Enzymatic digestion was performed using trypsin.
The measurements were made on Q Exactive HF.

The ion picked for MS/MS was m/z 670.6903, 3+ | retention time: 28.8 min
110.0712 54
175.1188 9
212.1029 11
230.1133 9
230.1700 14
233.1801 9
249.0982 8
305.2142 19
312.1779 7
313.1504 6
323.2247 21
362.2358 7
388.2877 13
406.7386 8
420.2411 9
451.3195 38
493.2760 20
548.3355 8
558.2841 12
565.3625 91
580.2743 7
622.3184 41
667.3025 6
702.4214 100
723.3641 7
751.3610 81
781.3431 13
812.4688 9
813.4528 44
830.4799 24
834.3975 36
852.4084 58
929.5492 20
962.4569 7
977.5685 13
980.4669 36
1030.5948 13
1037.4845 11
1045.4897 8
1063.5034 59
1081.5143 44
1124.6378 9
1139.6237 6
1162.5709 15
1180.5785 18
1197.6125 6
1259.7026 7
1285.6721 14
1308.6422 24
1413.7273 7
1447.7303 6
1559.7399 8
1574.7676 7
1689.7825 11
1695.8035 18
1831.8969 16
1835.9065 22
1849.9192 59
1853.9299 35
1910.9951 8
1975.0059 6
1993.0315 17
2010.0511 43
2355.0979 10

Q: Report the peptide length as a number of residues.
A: 12 residues long.

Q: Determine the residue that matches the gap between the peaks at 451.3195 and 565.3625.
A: A residue mass of 114.0429, that of asparagine (N), matches the observed gap of 114.0430.

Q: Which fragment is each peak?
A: y1 +K(tmtpro) = 451.3195, y2 +N = 565.3625, y3 +H = 702.4214, y4 +Q = 830.4799, y5 +V = 929.5492, y6 +T = 1030.5948, y8 +TQ = 1259.7026, b1 +(tmtpro)-G = 362.2358, b2 +M = 493.2760, b3 +E = 622.3184, b4 +E = 751.3610, b5 +T = 852.4084, b6 +Q = 980.4669, b7 +T = 1081.5143, b8 +V = 1180.5785, b9 +Q = 1308.6422, b11 +HN = 1559.7399, y2-NH3 = 548.3355, y4-H2O = 812.4688, y4-NH3 = 813.4528, b5-H2O = 834.3975, b6-H2O = 962.4569, b7-H2O = 1063.5034, b8-H2O = 1162.5709, a4 = 723.3641, prec = 2010.0511, internal TQ-H2O = 212.1029, internal TQ = 230.1133, imm H = 110.0712, tag ion = 305.2142

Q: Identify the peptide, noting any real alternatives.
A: {"(tmtpro)-GMEETQTVQHNK(tmtpro)": "almost certain, 99%"}

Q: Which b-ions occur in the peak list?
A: b1, b2, b3, b4, b5, b6, b7, b8, b9 and b11.

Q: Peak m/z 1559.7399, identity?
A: The annotation at m/z 1559.7399 is b11, which stands for the first 11 residues (GMEETQTVQHN), charge 1+.

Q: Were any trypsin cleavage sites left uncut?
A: Zero.